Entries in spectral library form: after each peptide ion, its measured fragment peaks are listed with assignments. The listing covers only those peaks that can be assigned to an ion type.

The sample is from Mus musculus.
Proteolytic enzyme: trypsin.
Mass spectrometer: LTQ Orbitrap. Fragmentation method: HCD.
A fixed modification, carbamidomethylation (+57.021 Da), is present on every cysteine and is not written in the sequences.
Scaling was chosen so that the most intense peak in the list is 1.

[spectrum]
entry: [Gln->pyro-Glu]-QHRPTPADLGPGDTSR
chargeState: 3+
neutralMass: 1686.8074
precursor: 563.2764
Peak m/z|height|Annotation
110.070|0.06|imm(H)
158.092|0.10|y1-NH3
171.076|0.07|TS-H2O internal
175.121|0.41|y1
189.087|0.06|TS internal
203.102|0.15|b3++
249.097|0.06|b2
284.124|0.17|PAD internal
302.151|0.09|b5++
316.654|0.30|y6++
363.198|0.27|y3
386.199|0.07|b7++
405.197|0.09|b3
443.712|0.31|b8++
535.248|0.38|y5
585.285|0.11|b5-H2O
603.302|0.25|b5
632.300|0.49|y6
689.324|0.43|y7
743.398|0.08|a7
771.392|0.11|b7
802.407|0.18|y8
886.417|1.00|b8
917.432|0.13|y9
1056.532|0.13|b10
Match probability: 99%

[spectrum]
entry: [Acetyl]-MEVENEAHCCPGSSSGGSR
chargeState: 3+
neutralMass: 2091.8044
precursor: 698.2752
Peak m/z|height|Annotation
110.071|0.20|imm(H)
146.063|0.32|a1
174.058|0.48|b1
175.119|0.18|y1
201.124|0.20|EV-CO internal
209.102|0.14|AH internal
211.108|0.06|EV-H2O internal
226.082|0.07|EN-H2O internal
229.117|0.07|EV internal
244.092|0.11|EN internal
298.096|0.08|HC internal
303.101|0.42|b2
369.131|0.08|AHC internal
376.192|0.08|y4
402.170|0.07|b3
463.226|0.12|y5
550.264|0.22|y6
624.747|0.21|y12++
637.288|0.18|y7
694.309|0.25|y8
724.777|0.05|y14++
773.353|0.11|y9-H2O
774.328|0.14|y9-NH3
781.810|0.06|y15++
791.364|1.00|y9
837.327|0.06|y16-H2O++
846.338|0.06|y16++
933.384|0.05|y10-H2O
951.394|0.53|y10
1111.424|0.64|y11
1248.478|0.26|y12
1319.524|0.10|y13
Match probability: 99%

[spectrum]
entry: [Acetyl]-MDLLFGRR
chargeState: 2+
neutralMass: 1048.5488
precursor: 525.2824
Peak m/z|height|Annotation
120.080|0.04|imm(F)
146.063|0.22|a1
174.058|0.34|b1
175.119|0.44|y1
201.123|0.11|DL-CO internal
229.118|0.05|DL internal
261.160|0.08|LF internal
268.159|0.10|y4++
289.085|0.40|b2
324.701|0.13|y5++
342.202|0.03|DLL internal
371.215|0.17|y3-NH3
374.175|0.17|a3
381.243|1.00|y6++
388.243|0.08|y3
402.170|0.26|b3
430.244|0.05|y7-NH3++
438.757|0.10|y7++
515.253|0.06|b4
518.283|0.51|y4-NH3
535.311|0.27|y4
631.369|0.43|y5-NH3
648.395|0.16|y5
744.452|0.11|y6-NH3
761.480|0.05|y6
847.450|0.04|a7
859.478|0.19|y7-NH3
875.450|0.08|b7
Match probability: 99%